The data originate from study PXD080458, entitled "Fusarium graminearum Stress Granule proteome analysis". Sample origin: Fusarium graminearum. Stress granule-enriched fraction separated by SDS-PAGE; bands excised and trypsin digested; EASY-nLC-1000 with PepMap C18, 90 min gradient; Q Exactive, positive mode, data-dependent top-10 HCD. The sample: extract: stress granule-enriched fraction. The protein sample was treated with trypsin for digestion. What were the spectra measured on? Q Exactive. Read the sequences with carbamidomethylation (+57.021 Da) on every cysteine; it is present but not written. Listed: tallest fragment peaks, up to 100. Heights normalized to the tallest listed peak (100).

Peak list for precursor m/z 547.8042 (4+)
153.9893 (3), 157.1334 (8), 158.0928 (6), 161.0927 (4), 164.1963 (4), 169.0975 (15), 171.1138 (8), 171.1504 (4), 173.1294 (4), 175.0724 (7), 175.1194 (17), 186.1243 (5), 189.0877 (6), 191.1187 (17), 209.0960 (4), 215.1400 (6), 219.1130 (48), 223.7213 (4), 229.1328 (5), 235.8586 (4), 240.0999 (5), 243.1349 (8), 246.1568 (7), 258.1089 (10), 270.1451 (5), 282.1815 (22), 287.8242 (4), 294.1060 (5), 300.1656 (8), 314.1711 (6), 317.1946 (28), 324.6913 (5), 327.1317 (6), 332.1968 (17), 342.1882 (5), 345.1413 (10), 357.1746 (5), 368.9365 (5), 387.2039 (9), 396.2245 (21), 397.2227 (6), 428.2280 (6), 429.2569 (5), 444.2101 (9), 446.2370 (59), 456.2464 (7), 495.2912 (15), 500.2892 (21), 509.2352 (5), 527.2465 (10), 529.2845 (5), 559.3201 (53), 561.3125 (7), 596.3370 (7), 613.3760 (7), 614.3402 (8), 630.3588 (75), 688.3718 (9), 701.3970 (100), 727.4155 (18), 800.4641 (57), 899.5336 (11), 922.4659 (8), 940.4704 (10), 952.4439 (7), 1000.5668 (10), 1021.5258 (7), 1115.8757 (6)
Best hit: FAIPAINVTSSSTVVAALEAAR (very high, 99%)
Molecular formula: C97H162N26O31
Theoretical neutral mass: 2187.1899 Da
Precursor mass error: -1.0 ppm
Share of listed intensity explained: 74%
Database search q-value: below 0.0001
Order not fixed by the main ion series: F1-A2, P4-A5, V8-T13
Identified fragments:
* 175.1194 = y1
* 246.1568 = y2
* 317.1946 = y3
* 446.2370 = y4
* 559.3201 = y5
* 630.3588 = y6
* 701.3970 = y7
* 800.4641 = y8
* 899.5336 = y9
* 219.1130 = b2
* 332.1968 = b3
* 500.2892 = b5
* 613.3760 = b6
* 727.4155 = b7
* 158.0928 = y1-17
* 229.1328 = y2-17
* 300.1656 = y3-17
* 428.2280 = y4-18
* 191.1187 = a2
* 161.0927 = int(TS-28)
* 169.0975 = int(PA)
* 171.1138 = int(VA)
* 175.0724 = int(SS)
* 189.0877 = int(TS)
* 215.1400 = int(LE-28)
* 243.1349 = int(LE)
* 282.1815 = int(AIP)
* 314.1711 = int(ALE)
* 396.2245 = int(PAIN)
* 495.2912 = int(PAINV)